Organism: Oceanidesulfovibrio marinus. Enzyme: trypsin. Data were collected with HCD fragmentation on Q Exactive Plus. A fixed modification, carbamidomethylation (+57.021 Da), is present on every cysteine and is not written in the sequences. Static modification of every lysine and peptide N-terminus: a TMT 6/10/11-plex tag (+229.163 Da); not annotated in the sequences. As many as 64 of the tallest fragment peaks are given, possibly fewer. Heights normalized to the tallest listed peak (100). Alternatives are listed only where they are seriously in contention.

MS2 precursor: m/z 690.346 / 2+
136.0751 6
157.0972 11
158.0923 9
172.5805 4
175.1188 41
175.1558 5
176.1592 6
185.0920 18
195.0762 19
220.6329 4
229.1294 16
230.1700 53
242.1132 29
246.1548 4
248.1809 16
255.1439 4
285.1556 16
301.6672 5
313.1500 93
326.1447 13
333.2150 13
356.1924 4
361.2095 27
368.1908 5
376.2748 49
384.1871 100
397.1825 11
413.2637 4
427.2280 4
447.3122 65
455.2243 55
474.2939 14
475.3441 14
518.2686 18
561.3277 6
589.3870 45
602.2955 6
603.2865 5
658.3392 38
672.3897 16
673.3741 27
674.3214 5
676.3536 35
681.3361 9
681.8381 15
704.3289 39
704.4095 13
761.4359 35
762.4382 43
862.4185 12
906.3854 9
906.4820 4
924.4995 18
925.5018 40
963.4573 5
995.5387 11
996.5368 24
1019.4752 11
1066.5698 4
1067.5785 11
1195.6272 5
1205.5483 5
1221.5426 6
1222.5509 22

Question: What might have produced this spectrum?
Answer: MISDGETGNAR [99%]

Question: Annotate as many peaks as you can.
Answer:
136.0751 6 ?
157.0972 11 ?
158.0923 9 y(1)-NH3
172.5805 4 ?
175.1188 41 y(1)
175.1558 5 ?
176.1592 6 ?
185.0920 18 ?
195.0762 19 ?
220.6329 4 ?
229.1294 16 y(2)-NH3
230.1700 53 tag ion
242.1132 29 ?
246.1548 4 y(2)
248.1809 16 ?
255.1439 4 ?
285.1556 16 ?
301.6672 5 ?
313.1500 93 ?
326.1447 13 ?
333.2150 13 a(1)
356.1924 4 ?
361.2095 27 b(1)
368.1908 5 ?
376.2748 49 ?
384.1871 100 ?
397.1825 11 ?
413.2637 4 ?
427.2280 4 ?
447.3122 65 ?
455.2243 55 ?
474.2939 14 b(2)
475.3441 14 ?
518.2686 18 y(5)
561.3277 6 b(3)
589.3870 45 ?
602.2955 6 ?
603.2865 5 ?
658.3392 38 b(4)-H2O
672.3897 16 ?
673.3741 27 ?
674.3214 5 ?
676.3536 35 b(4)
681.3361 9 p-H2O++
681.8381 15 p-NH3++
704.3289 39 y(7)
704.4095 13 ?
761.4359 35 ?
762.4382 43 ?
862.4185 12 b(6)
906.3854 9 y(9)
906.4820 4 ?
924.4995 18 ?
925.5018 40 ?
963.4573 5 b(7)
995.5387 11 ?
996.5368 24 ?
1019.4752 11 y(10)
1066.5698 4 ?
1067.5785 11 ?
1195.6272 5 ?
1205.5483 5 b(10)
1221.5426 6 ?
1222.5509 22 ?

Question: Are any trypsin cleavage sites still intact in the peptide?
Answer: No, none.

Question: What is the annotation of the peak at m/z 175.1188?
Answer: It is y(1) at m/z 175.1188: the last residue (R), charge 1+.

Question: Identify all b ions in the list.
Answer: b1, b2, b3, b4, b6, b7 and b10.